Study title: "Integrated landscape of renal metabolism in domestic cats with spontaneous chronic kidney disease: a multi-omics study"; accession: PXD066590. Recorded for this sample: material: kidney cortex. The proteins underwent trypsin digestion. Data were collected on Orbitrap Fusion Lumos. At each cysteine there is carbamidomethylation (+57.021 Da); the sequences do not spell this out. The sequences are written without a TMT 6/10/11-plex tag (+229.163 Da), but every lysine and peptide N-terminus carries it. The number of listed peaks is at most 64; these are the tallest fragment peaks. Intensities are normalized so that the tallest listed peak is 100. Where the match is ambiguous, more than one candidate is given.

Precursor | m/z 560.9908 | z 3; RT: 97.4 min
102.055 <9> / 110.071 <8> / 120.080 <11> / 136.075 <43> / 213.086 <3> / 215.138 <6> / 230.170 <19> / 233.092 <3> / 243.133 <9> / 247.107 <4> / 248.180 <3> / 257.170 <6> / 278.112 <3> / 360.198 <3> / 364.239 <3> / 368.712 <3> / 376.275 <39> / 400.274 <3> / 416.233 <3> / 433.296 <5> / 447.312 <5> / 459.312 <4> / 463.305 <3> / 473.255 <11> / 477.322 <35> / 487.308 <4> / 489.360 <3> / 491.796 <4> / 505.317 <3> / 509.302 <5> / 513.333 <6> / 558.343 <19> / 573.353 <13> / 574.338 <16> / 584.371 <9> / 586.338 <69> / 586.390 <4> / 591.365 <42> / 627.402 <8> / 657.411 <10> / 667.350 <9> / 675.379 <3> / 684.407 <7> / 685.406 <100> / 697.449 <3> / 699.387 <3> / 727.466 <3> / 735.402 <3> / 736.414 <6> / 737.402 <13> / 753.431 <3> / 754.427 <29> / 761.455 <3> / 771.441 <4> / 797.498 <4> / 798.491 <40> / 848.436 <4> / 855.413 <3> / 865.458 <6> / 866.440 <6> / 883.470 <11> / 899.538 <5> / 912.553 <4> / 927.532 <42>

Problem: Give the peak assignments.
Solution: 102.055 -> E immonium, 136.075 -> Y immonium, 215.138 -> int LE-CO, 230.170 -> whole tag, 243.133 -> int LE, 278.112 -> int YN, 368.712 -> y4-H2O^2+, 376.275 -> y1, 416.233 -> b2, 459.312 -> y2-H2O, 473.255 -> b3, 477.322 -> y2, 558.343 -> a4, 573.353 -> y3-H2O, 574.338 -> y3-NH3, 586.338 -> b4, 591.365 -> y3, 657.411 -> a5, 685.406 -> b5, 736.414 -> y4-H2O, 737.402 -> y4-NH3, 754.427 -> y4, 798.491 -> b6, 865.458 -> y5-H2O, 866.440 -> y5-NH3, 883.470 -> y5, 899.538 -> a7, 927.532 -> b7

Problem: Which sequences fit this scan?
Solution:
#1 GEGLVLEYNTK (0.99)

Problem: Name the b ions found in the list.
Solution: b2, b3, b4, b5, b6 and b7.